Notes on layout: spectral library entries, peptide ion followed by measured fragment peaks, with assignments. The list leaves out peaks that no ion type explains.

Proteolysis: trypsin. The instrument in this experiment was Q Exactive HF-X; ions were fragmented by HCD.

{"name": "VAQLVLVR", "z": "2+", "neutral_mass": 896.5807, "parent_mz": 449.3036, "mz_values": [101.073,143.120,171.115,175.121,185.167,200.106,213.162,214.158,242.152,243.676,257.163,271.178,274.191,299.175,313.192,326.249,341.223,370.248,387.277,412.264,486.346,599.431,710.466,727.492,781.503,798.529], "intensity_values": [426,559,448,284,43,216,65,82,55,54,58,30,160,293,66,25,26,42,451,38,765,999,196,777,62,440], "ann": ["imm(Q)","a2+","b2+","y1+","LV-CO internal","AQ internal","LV internal","QL-CO internal","QL internal","y4++","y2-NH3+","a3+","y2+","b3+","AQL internal","LVL internal","QLV internal","y3-NH3+","y3+","b4+","y4+","y5+","y6-NH3+","y6+","y7-NH3+","y7+"]}
Confidence: 99%